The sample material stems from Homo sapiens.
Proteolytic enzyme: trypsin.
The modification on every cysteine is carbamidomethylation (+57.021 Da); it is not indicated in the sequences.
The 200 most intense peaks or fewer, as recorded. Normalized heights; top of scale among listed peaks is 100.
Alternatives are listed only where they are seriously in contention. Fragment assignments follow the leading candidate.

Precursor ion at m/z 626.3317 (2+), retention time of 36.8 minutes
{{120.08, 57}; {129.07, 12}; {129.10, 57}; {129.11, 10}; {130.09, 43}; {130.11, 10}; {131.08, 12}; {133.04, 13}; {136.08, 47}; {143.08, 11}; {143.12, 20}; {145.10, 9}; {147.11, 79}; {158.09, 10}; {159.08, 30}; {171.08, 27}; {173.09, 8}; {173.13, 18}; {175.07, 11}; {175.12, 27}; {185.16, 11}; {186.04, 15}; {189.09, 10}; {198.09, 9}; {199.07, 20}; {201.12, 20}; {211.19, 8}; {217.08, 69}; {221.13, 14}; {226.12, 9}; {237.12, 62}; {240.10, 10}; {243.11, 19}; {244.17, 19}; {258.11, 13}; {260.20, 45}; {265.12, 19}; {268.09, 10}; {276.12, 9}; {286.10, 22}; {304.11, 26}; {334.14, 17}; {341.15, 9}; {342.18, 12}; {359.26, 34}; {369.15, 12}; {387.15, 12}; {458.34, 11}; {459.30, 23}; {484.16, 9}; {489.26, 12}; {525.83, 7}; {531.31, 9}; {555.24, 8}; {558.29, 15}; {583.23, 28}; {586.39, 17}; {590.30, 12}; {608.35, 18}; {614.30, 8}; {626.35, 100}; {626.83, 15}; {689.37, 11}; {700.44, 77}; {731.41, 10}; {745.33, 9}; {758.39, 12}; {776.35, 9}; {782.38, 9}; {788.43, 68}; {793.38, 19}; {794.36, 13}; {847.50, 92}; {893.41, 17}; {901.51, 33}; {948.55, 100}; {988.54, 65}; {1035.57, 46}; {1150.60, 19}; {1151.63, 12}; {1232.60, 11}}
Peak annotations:
mz,ion
147.11,y_1 +K
260.20,y_2 +L
359.26,y_3 +V
458.34,y_4 +V
586.39,y_5 +Q
700.44,y_6 +N
847.50,y_7 +F
948.55,y_8 +T
1035.57,y_9 +S
1150.60,y_10 +N(deam)
217.08,b_2 +TN(deam)
304.11,b_3 +S
893.41,b_8
129.10,y_1-H2O
130.09,y_1-NH3
199.07,b_2-H2O
286.10,b_3-H2O
387.15,b_4-H2O
189.09,a_2
276.12,a_3
243.11,int NQ
342.18,int NQV
120.08,immonium F
130.11,y_1-H2O iso1
Ranked matches:
  TN(deam)STFNQVVLK: 0.99
Mods: deamidation on N2
Explained intensity: 46%
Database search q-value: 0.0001
Protein: Large ribosomal subunit protein eL18 (RPL18, Q07020)
Location: 39-49
Measured neutral mass: 1250.649 Da